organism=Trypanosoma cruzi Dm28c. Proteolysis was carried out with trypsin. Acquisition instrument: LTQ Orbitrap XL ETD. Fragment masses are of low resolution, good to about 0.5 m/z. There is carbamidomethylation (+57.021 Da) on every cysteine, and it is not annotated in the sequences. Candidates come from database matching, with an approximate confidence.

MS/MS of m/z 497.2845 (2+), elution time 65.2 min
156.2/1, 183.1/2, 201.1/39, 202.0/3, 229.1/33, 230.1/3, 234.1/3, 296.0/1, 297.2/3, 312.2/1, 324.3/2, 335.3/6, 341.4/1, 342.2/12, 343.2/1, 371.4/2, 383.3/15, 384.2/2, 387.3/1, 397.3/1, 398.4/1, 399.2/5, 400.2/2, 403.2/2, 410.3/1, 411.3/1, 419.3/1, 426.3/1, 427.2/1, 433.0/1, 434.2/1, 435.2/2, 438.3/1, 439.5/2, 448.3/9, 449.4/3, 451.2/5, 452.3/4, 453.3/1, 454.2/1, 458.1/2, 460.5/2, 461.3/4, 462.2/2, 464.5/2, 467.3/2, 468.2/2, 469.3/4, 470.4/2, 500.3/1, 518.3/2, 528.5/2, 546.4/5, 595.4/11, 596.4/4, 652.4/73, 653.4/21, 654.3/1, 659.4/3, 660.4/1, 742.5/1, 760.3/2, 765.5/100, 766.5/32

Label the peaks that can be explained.
234.1 -> y2 +SK; 335.3 -> y3 +T; 448.3 -> y4 +I; 595.4 -> y5 +F; 652.4 -> y6 +G; 765.5 -> y7 +L; 383.3 -> y7++; 229.1 -> b2 +DI; 342.2 -> b3 +L; 399.2 -> b4 +G; 546.4 -> b5 +F; 659.4 -> b6 +I; 760.3 -> b7 +T; 201.1 -> a2; 400.2 -> b4 isotope; 449.4 -> y4 isotope; 596.4 -> y5 isotope; 653.4 -> y6 isotope; 660.4 -> b6 isotope; 766.5 -> y7 isotope

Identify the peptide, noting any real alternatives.
DILGFITSK
Confidence in the match: 0.99

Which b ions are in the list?
b2, b3, b4, b5, b6 and b7.

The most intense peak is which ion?
For m/z 765.5, the assignment is y7: the last 7 residues (LGFITSK), charge 1+.

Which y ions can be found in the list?
y2, y3, y4, y5, y6 and y7.

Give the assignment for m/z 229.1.
m/z 229.1, ion b2, the first 2 residues (DI), charge 1+.